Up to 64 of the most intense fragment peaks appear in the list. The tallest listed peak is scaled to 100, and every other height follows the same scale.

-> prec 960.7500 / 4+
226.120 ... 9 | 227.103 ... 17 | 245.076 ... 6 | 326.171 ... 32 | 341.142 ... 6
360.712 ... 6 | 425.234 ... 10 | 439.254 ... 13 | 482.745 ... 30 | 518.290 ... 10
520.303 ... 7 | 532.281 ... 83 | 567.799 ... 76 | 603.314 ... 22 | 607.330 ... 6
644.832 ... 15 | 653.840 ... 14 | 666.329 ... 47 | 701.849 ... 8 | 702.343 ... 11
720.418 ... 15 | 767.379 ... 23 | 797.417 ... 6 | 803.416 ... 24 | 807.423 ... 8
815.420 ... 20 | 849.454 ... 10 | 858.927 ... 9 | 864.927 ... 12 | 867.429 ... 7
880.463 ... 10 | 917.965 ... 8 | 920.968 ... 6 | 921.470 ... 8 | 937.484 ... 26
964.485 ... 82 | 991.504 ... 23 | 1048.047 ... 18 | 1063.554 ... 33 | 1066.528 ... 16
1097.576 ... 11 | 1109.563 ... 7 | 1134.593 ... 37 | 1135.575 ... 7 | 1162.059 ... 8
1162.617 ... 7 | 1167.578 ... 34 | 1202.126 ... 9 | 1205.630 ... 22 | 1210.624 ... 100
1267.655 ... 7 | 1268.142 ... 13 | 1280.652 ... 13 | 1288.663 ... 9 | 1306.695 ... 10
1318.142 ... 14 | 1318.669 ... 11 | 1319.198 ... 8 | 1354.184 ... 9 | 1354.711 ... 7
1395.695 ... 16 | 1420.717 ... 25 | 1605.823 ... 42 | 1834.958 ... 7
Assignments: y(6) at 666.329; y(7) +T at 767.379; y(8) +L at 880.463; y(9) +G at 937.484; y(10) +E at 1066.528; y(11) +T at 1167.578; y(12) +I at 1280.652; y(13) +D at 1395.695; y(15) +PI at 1605.823; y(15)++ at 803.416; y(16)++ +Q at 867.429; y(17)++ +T at 917.965; y(18)++ +F at 991.504; y(19)++ +I at 1048.047; y(20)++ +V at 1097.576; y(22)++ +PE at 1210.624; y(22)+++ at 807.423; y(23)++ +N at 1267.655; b(3) +[iTRAQ8plex]-GGT at 520.303; b(4) +S at 607.330; b(5) +I at 720.418; b(6) +E at 849.454; b(7) +D at 964.485; b(8) +V at 1063.554; b(9) +A at 1134.593; b(10) +A at 1205.630; b(11) +T at 1306.695; b(12) +N at 1420.717; y(16)-NH3++ at 858.927; y(22)-NH3++ at 1202.126; b(11)-H2O at 1288.663; int. QP at 226.120; int. PE at 227.103; int. ED at 245.076; int. PEV at 326.171; int. PEVI at 439.254
Candidate peptides:
  [iTRAQ8plex]-GGTSIEDVAATNPEVIFTQPIDITEGLTPEGAHR [0.99]
Mass error: +4.6 ppm
Intensity explained: 64%
Bond coverage: 24 of 33
Protein's organism: Phaeodactylum tricornutum
Order not fixed by the main ion series: G1-T3, P13-E14, P20-I21, P29-R34

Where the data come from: The biological material was derived from Phaeodactylum tricornutum. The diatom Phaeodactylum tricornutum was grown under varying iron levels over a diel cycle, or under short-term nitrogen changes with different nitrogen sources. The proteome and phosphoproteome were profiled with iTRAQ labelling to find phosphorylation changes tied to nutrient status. Enzyme: trypsin. These spectra were measured on LTQ Orbitrap Velos.